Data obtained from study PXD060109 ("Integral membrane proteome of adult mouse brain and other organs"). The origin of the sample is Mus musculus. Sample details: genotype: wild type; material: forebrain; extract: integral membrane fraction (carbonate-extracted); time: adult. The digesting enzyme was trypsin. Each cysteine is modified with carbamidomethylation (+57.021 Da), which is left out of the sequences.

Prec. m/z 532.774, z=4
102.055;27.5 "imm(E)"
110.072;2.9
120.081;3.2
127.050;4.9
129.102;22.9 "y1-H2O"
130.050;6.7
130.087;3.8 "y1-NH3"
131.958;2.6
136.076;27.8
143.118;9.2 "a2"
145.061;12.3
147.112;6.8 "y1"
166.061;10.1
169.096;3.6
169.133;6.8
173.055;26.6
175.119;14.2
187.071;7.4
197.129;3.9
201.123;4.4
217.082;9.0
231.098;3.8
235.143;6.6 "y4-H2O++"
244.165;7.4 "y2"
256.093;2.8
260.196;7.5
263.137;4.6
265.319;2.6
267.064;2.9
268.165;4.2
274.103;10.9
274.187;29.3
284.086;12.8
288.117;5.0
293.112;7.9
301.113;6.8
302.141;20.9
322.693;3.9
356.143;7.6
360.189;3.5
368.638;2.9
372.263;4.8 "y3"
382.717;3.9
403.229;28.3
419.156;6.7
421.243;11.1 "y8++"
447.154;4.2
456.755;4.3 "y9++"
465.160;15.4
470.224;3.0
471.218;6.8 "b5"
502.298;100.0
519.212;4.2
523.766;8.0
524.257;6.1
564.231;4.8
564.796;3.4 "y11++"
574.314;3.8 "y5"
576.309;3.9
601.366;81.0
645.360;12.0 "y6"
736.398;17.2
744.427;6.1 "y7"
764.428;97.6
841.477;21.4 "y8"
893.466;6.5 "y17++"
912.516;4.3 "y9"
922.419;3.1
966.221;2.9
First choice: VADGQISTEVSEAPVASDKPK - strong
Modified residues: none
Chemical formula: C90H150N24O35
Explained intensity: 20%
Cleavages seen: 11 of 20
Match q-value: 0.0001
Observed mass: 2127.067 Da
Order not fixed by the main ion series: V1-G4, I6-V10, S11-E12, S17-D18